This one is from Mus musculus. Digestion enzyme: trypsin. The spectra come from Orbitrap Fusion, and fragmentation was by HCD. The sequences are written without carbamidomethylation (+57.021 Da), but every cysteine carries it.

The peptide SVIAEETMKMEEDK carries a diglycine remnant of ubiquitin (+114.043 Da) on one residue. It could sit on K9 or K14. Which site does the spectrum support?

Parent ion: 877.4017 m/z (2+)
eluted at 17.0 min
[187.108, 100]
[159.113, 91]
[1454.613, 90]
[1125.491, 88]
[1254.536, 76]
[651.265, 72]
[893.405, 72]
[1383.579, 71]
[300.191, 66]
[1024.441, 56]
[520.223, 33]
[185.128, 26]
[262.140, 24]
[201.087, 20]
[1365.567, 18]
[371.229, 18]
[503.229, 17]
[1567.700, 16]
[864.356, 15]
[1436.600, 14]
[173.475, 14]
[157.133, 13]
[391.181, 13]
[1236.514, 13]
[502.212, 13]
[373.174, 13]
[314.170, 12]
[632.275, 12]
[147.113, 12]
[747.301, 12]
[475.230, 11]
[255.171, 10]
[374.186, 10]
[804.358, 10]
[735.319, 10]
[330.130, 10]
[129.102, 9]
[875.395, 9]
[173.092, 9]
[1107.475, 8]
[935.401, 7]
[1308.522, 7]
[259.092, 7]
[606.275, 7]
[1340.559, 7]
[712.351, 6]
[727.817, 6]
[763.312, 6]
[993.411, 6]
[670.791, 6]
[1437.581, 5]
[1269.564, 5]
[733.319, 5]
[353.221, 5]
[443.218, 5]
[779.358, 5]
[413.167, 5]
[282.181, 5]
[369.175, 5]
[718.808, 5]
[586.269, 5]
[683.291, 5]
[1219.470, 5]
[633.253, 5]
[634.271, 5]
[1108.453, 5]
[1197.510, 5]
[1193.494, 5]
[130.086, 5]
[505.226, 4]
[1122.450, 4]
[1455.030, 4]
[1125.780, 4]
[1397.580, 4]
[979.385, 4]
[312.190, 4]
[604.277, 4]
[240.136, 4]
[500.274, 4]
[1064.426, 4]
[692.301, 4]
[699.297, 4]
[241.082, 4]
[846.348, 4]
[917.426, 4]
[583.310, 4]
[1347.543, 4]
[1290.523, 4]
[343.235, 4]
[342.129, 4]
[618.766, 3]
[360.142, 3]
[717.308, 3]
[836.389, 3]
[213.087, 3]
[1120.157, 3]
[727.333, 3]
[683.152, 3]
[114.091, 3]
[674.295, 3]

K9 is the site: SVIAEETMK(gg)MEEDK. Localization to K9 is in line with y(2) at 262.140, y(4) at 520.223 and y(5) at 651.265; localization to K14 is not.

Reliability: very strong, 99%
Matched peaks: y(1)-H2O (129.102); y(1)-NH3 (130.086); y(1) (147.113); int(IA-CO) (157.133); a(2) (159.113); int(AE-CO) (173.092); int(IA) (185.128); b(2) (187.108); int(AE) (201.087); int(EE-H2O) (241.082); int(EE) (259.092); y(2) (262.140); b(3)-H2O (282.181); b(3) (300.191); int(IAE) (314.170); int(AEE) (330.130); int(EET-H2O) (342.129); a(4) (343.235); b(4)-H2O (353.221); int(EET) (360.142); b(4) (371.229); y(3)-H2O (373.174); int(MK(gg)) (374.186); y(3) (391.181); int(TMK(gg)) (475.230); b(5) (500.274); y(4)-H2O (502.212); int(K(gg)ME) (503.229); int(MK(gg)M) (505.226); y(4) (520.223); int(ETMK(gg)) (604.277); int(TMK(gg)M) (606.275); y(9)-H2O++ (618.766); int(K(gg)MEE) (632.275); y(5)-H2O (633.253); int(MK(gg)ME) (634.271); y(5) (651.265); y(10)-H2O++ (683.291); b(7)-H2O (712.351); y(11)-H2O++ (718.808); y(11)++ (727.817); b(13)++ (804.358); y(6)-H2O (875.395); y(6) (893.405); y(7) (1024.441); y(8)-H2O (1107.475); y(8)-NH3 (1108.453); y(8) (1125.491); y(9)-H2O (1236.514); y(9) (1254.536); y(10)-H2O (1365.567); y(10) (1383.579); y(11)-H2O (1436.600); y(11)-NH3 (1437.581); y(11) (1454.613); y(12) (1567.700)